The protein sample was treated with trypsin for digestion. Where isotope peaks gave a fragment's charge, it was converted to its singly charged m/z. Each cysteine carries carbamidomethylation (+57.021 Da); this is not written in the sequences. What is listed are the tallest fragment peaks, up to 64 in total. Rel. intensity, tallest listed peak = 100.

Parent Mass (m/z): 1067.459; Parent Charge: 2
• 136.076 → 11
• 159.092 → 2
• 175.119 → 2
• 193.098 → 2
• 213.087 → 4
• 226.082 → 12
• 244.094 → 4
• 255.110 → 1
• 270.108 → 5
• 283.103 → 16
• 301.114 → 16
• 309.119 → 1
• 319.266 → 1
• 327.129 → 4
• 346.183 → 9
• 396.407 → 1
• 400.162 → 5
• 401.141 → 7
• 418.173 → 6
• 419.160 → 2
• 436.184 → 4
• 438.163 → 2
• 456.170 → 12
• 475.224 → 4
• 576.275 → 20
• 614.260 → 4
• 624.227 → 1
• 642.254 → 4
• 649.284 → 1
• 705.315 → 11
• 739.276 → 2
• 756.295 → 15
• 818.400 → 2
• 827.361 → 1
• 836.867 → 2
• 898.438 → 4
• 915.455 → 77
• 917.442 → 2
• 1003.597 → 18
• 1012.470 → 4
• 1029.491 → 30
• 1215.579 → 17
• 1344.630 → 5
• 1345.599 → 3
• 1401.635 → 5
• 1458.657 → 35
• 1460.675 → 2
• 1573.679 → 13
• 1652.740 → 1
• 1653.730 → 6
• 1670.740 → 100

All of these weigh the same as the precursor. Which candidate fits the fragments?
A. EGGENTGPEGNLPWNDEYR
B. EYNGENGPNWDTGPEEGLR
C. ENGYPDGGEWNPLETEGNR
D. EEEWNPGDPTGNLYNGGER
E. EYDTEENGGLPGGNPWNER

The peptide is ENGYPDGGEWNPLETEGNR (C). b and y ions that find a matching peak: 2 for A, 2 for B, 16 for C, 1 for D and 1 for E.

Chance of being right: 0.99
Assigned peaks: 175.119 [y1], 346.183 [y3], 475.224 [y4], 576.275 [y5], 705.315 [y6], 818.400 [y7], 915.455 [y8], 1029.491 [y9], 1215.579 [y10], 1344.630 [y11], 1401.635 [y12], 1458.657 [y13], 1573.679 [y14], 1670.740 [y15], 244.094 [b2], 301.114 [b3], 898.438 [y8-NH3], 1012.470 [y9-NH3], 1652.740 [y15-H2O], 1653.730 [y15-NH3], 827.361 [y15-NH3++], 226.082 [b2-H2O], 283.103 [b3-H2O], 213.087 [internal PD], 270.108 [internal PDG], 327.129 [internal PDGG], 456.170 [internal PDGGE], 642.254 [internal PDGGEW], 136.076 [Y immonium], 159.092 [W immonium]